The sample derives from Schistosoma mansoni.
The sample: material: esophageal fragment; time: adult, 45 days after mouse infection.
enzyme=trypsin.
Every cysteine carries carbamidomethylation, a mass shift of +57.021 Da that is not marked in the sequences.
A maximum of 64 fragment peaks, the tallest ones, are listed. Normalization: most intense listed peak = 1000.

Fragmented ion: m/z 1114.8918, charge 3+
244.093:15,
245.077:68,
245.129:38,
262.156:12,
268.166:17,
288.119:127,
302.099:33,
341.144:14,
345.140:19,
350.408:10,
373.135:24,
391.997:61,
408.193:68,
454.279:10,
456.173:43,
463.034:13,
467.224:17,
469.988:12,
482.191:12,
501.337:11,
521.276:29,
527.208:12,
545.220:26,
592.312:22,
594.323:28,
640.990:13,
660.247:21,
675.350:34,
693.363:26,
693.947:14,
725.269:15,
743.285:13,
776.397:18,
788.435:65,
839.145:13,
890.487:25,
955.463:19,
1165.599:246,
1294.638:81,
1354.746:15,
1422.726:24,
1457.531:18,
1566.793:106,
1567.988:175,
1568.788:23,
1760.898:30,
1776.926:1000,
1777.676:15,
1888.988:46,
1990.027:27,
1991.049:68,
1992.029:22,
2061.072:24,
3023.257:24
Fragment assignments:
y3 +YER 467.224
y7 955.463
y9 +PI 1165.599
y10 +E 1294.638
y11 +K 1422.726
y13 +GS 1566.793
y15 +PI 1776.926
y17 +TL 1991.049
b3 +TAD 288.119
b6 +EGA 545.220
b7 +D 660.247
b5-H2O 456.173
b6-H2O 527.208
b8-H2O 743.285
GAD internal 244.093
DE internal 245.077
PF internal 245.129
PIG internal 268.166
DEG internal 302.099
GADT internal 345.140
ADEG internal 373.135
PFY internal 408.193
PFYL internal 521.276
PFYLA internal 592.312
PFYLAT internal 693.363
Plausible peptides:
  TADEGADTPFYLATLPIGSKEPINQFVYER, 90%
Calculated mass: 3341.6456 Da | Precursor mass error: +2.4 ppm | Backbone bonds with an ion: 11 of 29 | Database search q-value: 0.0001 | From protein: carbonyl reductase (NADPH) (G4VQT7) | Residues: 241-270 | Taxon: Schistosoma mansoni | Measured neutral mass: 3341.654 Da